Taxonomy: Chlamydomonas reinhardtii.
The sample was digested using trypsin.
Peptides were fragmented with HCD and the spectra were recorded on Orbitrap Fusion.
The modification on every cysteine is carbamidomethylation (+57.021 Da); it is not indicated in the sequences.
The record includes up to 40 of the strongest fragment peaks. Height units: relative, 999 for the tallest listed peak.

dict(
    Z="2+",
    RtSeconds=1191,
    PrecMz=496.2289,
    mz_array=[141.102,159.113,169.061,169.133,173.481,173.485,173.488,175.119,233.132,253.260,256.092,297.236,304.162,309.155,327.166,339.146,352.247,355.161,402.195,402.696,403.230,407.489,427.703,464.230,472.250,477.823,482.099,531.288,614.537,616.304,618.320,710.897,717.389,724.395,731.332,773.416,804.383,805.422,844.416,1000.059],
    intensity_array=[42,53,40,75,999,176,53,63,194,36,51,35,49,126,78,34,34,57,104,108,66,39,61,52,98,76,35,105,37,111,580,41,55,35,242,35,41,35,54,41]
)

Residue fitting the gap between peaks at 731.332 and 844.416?
It works out to 113.084, which fits leucine or isoleucine (L/I) (residue mass 113.084).

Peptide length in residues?
It has 9 residues.

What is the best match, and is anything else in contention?
M[+15.9949]LN[+0.9840]GSPAER (99%)

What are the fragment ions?
y(1) 175.119 | a(2) 233.132 | y(2) 304.162 | precursor-CH4SO 2+ 464.230 | y(4) 472.250 | y(6) 616.304 | y(7) 731.332 | y(8) 844.416

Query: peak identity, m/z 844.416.
The ion y(8) gives the peak at m/z 844.416; it corresponds to the last 8 residues (LNGSPAER), charge 1+.

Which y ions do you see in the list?
y1, y2, y4, y6, y7 and y8.

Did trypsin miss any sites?
Missed sites: 0.